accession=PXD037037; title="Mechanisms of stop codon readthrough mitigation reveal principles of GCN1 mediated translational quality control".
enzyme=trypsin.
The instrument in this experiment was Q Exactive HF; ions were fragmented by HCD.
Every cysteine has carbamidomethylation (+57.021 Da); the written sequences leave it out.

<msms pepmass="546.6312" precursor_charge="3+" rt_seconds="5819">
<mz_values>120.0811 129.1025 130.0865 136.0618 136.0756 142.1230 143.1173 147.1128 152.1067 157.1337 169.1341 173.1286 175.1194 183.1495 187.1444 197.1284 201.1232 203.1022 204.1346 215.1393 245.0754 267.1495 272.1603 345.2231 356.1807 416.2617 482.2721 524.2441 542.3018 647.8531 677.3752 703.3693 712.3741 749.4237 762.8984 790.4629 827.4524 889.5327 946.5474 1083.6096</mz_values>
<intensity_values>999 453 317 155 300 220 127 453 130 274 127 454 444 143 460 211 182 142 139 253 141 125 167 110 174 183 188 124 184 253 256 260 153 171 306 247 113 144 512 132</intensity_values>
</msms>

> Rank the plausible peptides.
1. LTEGGPHGVINFAVAR - 99%

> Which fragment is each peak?
120.0811 F immonium, 946.5474 y9, 187.1444 a2, 175.1194 y1, 762.8984 y15^2+, 703.3693 y14-18^2+, 677.3752 y6, 215.1393 b2, 647.8531 y13^2+, 790.4629 y7, 197.1284 b2-18, 542.3018 y10^2+, 416.2617 y4, 712.3741 y14^2+, 889.5327 y8, 1083.6096 y10, 345.2231 y3

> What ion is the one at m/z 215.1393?
What appears at m/z 215.1393 is b2, namely the first 2 residues (LT), charge 1+.